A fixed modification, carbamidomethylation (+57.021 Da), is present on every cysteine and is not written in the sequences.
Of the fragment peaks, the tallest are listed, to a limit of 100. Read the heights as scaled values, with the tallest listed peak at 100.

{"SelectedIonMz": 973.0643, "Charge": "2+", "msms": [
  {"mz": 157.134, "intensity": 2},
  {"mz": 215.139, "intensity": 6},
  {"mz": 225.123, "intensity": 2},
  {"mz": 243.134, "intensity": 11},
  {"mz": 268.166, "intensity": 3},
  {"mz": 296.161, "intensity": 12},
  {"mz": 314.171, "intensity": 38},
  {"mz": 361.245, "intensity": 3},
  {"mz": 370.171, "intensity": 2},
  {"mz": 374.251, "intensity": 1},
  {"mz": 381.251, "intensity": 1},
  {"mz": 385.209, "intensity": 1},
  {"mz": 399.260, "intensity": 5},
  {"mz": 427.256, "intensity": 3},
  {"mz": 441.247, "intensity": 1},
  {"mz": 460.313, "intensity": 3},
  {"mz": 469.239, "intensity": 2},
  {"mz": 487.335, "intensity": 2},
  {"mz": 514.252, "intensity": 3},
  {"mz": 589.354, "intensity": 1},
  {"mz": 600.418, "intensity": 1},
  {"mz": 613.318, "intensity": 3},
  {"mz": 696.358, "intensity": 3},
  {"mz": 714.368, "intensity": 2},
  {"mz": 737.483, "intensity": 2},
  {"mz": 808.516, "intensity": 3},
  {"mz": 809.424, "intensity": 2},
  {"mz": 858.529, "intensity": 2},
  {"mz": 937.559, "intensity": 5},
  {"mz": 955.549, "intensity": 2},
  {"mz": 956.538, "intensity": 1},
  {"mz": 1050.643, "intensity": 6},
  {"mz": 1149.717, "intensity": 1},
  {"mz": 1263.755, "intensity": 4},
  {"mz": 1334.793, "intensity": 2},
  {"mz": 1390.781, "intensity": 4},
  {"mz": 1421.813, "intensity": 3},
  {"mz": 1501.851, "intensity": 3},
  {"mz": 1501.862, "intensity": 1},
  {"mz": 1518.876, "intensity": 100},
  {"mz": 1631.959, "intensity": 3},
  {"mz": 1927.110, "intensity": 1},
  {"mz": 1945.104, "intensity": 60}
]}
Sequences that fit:
1. EIAIPSANVIEAHIIARK (confidence 99%)
PTMs: none
Bonds covered: 14 of 17
Species: Nitrososphaera viennensis
Observed mass: 1944.114 Da
Residues whose order the peaks leave open: E1-I2, A16-K18
Peak annotations: 215.139 (a2), 225.123 (b2-18), 243.134 (b2), 296.161 (b3-18), 314.171 (b3), 370.171 (int(PSAN)), 374.251 (y3), 399.260 (a4), 427.256 (b4), 469.239 (int(PSANV)), 487.335 (y4), 600.418 (y5), 737.483 (y6), 808.516 (y7), 937.559 (y8), 1050.643 (y9), 1149.717 (y10), 1263.755 (y11), 1334.793 (y12), 1421.813 (y13), 1501.851 (y14-17), 1518.876 (y14), 1631.959 (y15)

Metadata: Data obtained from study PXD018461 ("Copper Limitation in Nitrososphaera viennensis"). The sample was taken from Nitrososphaera viennensis EN76. The sample: strain: EN76; material: cells; treatment: copper limitation (TETA chelator); time: 13 days; extract: TRIzol protein extract. Enzyme: trypsin. The instrument used was Q Exactive Plus. Fragments with a clear isotope pattern were recalculated as singly charged ions.